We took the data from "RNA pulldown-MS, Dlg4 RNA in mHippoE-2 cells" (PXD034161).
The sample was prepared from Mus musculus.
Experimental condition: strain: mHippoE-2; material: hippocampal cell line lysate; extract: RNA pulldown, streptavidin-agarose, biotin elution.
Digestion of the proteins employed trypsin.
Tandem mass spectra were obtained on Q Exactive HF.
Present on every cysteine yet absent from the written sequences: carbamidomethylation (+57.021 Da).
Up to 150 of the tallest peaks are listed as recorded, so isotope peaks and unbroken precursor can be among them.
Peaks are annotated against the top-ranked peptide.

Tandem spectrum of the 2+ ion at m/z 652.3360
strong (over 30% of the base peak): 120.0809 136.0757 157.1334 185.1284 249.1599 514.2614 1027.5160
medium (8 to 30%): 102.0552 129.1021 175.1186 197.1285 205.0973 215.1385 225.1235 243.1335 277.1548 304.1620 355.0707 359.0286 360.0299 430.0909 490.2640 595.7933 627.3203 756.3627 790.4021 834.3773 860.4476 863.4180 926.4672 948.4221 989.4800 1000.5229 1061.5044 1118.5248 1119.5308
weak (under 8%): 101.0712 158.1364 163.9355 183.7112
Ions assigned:
y1 +R 175.1186
y4 +DLS 490.2640
y5 +H 627.3203
y6 +E 756.3627
y8 +GL 926.4672
y9 +T 1027.5160
y9²⁺ 514.2614
y10²⁺ +Y 595.7933
b2 +LY 277.1548
a2 249.1599
immonium E 102.0552
immonium Y 136.0757
Putative peptide: LYTGLEHDLSR
Est. probability: 99%
Alternatives: none in contention
Elemental formula: C57H90N16O19
Calculated mass: 1302.6568 Da
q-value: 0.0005
Source protein: Proteasome activator complex subunit 4 (Psme4, Q5SSW2)
Position in protein: 851-861
Species: Mus musculus
Neutral mass: 1302.657 Da
Residues the ladder does not order: G4-L5, D8-S10